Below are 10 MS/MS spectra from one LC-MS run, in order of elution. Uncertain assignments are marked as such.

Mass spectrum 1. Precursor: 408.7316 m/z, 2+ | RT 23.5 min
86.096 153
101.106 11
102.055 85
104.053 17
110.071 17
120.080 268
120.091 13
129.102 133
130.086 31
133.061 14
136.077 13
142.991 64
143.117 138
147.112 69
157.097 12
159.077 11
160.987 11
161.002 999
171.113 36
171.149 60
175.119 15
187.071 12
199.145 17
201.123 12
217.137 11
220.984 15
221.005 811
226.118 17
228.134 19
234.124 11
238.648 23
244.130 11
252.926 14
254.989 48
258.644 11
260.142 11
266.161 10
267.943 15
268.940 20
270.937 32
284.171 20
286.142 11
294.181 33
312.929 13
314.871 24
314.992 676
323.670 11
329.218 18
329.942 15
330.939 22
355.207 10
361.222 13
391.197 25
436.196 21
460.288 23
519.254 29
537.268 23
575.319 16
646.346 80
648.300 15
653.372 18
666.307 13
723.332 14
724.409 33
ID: GIADVVSR
Conf.: medium, 80%
Other possibilities: other - very low, 20%
Peak identities: immonium L/I (86.096), a2+ (143.117), b2+ (171.113), y1+ (175.119), y3+ (361.222), y4+ (460.288), y5+ (575.319), y6+ (646.346)

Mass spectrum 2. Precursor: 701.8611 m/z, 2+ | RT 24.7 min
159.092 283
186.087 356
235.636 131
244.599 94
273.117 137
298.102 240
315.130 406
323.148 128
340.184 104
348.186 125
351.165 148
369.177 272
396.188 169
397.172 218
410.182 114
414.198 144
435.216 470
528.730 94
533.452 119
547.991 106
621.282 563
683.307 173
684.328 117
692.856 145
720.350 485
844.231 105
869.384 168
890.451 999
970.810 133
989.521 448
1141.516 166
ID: AQDVVEDKDQKK
Conf.: medium, 80%
Other possibilities: QADVVEDKDQKK - very low, 10%
Peak identities, taking the likeliest candidate: b3-NH3+ (298.102), b3+ (315.130), b4-H2O+ (396.188), b4-NH3+ (397.172), b4+ (414.198), parent-H2O++ (692.856), y7+ (890.451), y8+ (989.521)

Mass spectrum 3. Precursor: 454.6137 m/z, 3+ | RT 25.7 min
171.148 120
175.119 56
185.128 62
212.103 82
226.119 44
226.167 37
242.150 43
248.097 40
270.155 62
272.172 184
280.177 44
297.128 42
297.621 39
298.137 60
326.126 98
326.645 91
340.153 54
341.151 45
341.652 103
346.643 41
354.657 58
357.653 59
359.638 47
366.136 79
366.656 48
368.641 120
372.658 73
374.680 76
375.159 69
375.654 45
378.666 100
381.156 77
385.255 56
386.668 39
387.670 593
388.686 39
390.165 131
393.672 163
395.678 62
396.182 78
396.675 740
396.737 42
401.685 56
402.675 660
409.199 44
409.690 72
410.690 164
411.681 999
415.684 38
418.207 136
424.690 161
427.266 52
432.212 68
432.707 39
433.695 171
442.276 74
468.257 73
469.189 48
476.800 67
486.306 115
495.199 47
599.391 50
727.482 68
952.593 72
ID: VVPNPQKLPITR
Conf.: fairly high, 90%
Elemental formula: C62H108N18O16
Share of listed intensity explained: 7%
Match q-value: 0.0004
Peak identities: a2+ (171.148), y1+ (175.119), y8++ (476.800), y4+ (486.306), y5+ (599.391), y6+ (727.482), y8+ (952.593)

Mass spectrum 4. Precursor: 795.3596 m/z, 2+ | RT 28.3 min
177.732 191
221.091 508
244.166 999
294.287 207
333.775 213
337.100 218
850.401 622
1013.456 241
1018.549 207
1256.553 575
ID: YGIENYDDVNYPK
Conf.: fairly high, 90%
Elemental formula: C72H100N16O25
Share of listed intensity explained: 74%
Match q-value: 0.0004
Peak identities: b2+ (221.091), y2+ (244.166), y7+ (850.401), y8+ (1013.456), y10+ (1256.553)

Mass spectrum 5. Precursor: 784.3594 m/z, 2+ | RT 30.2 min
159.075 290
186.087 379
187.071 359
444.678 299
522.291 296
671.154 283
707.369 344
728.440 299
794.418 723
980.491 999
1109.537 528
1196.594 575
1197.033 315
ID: GEANSEWSNAFVTR
Conf.: fairly high, 90%
Elemental formula: C67H98N20O24
Share of listed intensity explained: 58%
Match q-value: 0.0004
Peak identities: a2+ (159.075), int AN (186.087), b2+ (187.071), y7+ (794.418), y8+ (980.491), y9+ (1109.537)

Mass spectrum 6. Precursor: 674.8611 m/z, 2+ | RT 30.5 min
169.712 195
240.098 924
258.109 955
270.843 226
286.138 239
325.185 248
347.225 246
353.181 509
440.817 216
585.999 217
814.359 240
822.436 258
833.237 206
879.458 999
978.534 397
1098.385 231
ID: EQLVGGSSMLISK
Conf.: fairly high, 90%
Elemental formula: C57H101N15O20S
Share of listed intensity explained: 68%
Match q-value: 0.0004
Peak identities: b2-H2O+ (240.098), b2+ (258.109), y3+ (347.225), b3-H2O+ (353.181), y8+ (822.436), y9+ (879.458), y10+ (978.534)

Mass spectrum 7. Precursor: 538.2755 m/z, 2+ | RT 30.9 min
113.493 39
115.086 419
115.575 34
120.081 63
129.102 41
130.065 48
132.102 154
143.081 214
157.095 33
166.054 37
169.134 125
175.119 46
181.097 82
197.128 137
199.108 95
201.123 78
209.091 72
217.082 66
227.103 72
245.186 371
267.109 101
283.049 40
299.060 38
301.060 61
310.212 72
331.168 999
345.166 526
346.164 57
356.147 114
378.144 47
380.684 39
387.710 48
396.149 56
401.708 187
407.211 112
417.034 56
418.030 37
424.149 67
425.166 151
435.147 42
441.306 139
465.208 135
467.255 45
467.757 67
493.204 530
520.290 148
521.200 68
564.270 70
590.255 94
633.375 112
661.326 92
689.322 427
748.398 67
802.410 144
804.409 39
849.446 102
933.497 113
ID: EPTDILTMR
Conf.: fairly high, 90%
Elemental formula: C45H78N12O16S
Share of listed intensity explained: 13%
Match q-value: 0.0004
Peak identities: y1+ (175.119), a2+ (199.108), b2-H2O+ (209.091), b2+ (227.103), y3+ (407.211), b4-H2O+ (425.166), y4+ (520.290), y5+ (633.375), y6+ (748.398), y7+ (849.446)

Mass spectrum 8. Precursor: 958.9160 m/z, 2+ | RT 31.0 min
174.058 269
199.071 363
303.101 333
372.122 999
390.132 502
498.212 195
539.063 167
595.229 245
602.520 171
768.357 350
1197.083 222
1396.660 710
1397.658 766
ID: (+42.01)-MESMPSETTINSEQYK
Conf.: fairly high, 90%
Elemental formula: C79H125N19O32S2
Share of listed intensity explained: 74%
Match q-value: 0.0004
Peak identities: b1+ (174.058), b2+ (303.101), b3-H2O+ (372.122), b3+ (390.132), y6+ (768.357), y12+ (1396.660), y12+ 13C (1397.658)

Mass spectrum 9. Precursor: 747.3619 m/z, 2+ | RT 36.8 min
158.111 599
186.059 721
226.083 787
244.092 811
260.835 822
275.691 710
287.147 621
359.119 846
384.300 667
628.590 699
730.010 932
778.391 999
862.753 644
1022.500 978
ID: NEDIPFPEIYEK
Conf.: fairly high, 90%
Elemental formula: C69H100N14O23
Share of listed intensity explained: 41%
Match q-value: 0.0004
Peak identities: b2-H2O+ (226.083), b2+ (244.092), b3+ (359.119), y6+ (778.391), y8+ (1022.500)

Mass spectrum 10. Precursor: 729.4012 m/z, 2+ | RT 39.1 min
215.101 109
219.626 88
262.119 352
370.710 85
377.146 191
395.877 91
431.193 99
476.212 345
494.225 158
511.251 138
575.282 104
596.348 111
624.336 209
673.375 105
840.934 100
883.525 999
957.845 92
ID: VDFNVPIENGIIK
Conf.: fairly high, 90%
Elemental formula: C67H108N16O20
Share of listed intensity explained: 76%
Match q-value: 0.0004
Peak identities: b2+ (215.101), int FN (262.119), int DFN (377.146), b4+ (476.212), int PIENG (511.251), b5+ (575.282), int PIENGI (624.336), y6+ (673.375), y8+ (883.525)

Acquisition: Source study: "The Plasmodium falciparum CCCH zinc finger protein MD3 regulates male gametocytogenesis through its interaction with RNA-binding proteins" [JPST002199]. BioID proximity labelling in gametocytes, streptavidin enrichment of biotinylated proteins, then LC-MS/MS proteomics. Recorded for this sample: organism: Plasmodium falciparum. The proteins underwent trypsin digestion. Peptide fragmentation: HCD.